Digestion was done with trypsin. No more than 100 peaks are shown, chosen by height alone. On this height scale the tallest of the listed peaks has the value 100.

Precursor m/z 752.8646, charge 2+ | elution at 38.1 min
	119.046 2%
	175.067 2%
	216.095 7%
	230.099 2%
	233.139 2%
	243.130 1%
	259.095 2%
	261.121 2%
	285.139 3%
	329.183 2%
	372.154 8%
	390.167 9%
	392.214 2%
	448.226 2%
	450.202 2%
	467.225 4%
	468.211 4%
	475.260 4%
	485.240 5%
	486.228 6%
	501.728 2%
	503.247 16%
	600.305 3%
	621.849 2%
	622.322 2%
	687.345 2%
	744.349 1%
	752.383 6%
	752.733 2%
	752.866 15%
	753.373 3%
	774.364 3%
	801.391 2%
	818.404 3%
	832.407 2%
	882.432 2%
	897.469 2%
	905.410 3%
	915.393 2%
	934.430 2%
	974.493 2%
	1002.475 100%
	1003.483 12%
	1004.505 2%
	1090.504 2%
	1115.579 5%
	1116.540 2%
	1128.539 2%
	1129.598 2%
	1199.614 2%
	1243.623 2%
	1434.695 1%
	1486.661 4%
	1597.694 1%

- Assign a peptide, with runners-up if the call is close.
  SSSQIPSPC(cam)LIC(cam)R (99%)

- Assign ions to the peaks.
  448.226 is y3, 818.404 is y6, 905.410 is y7, 1002.475 is y8, 501.728 is y8^2+, 1115.579 is y9, 1243.623 is y10, 622.322 is y10^2+, 175.067 is b2, 390.167 is b4, 503.247 is b5, 600.305 is b6, 687.345 is b7, 801.391 is y6-NH3, 372.154 is b4-H2O, 485.240 is b5-H2O, 486.228 is b5-NH3, 744.349 is p-NH3^2+, 752.866 is p^2+, 216.095 is internal SQ, 329.183 is internal SQI, 753.373 is p^2+ 13C, 1003.483 is y8 13C

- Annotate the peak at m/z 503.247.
  Peak at m/z 503.247, assigned b5: the first 5 residues (SSSQI), charge 1+.

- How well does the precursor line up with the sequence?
  From the calculated m/z, 752.8660, an error of -1.8 ppm follows.

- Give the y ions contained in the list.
  y3, y6, y7, y8, y9 and y10.